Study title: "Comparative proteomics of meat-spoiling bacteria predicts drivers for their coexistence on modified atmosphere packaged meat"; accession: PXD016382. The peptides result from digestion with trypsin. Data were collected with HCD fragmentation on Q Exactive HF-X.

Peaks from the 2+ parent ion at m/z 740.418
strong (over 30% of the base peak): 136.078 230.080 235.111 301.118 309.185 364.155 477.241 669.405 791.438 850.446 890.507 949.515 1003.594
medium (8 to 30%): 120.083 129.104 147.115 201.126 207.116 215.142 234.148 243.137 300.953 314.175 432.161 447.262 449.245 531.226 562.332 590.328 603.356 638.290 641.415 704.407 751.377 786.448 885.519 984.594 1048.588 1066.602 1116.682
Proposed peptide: YAELIVSTGVNVSK, 99%
Mods: none
Formula: C66H110N16O22
Explained intensity: 56%
Backbone bonds with an ion: 10 of 13
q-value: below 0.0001
Observed mass: 1478.821 Da
Peak assignments:
129.104,y1-H2O
136.078,immonium Y
147.115,y1
207.116,a2
215.142,internal EL-CO
234.148,y2
235.111,b2
243.137,internal EL
314.175,internal AEL
364.155,b3
447.262,y4
449.245,a4
477.241,b4
562.332,a5
590.328,b5
603.356,y6
704.407,y7
791.438,y8
890.507,y9
1003.594,y10
1116.682,y11
Apparently also in the isolation window: DNAMVVVITNM(+15.99)EK, charge 2, m/z 740.37; its peaks: b2 230.080, b3 301.118, b4 432.161, y5 638.290, y6 751.377, y7 850.446, y8 949.515, y9 1048.588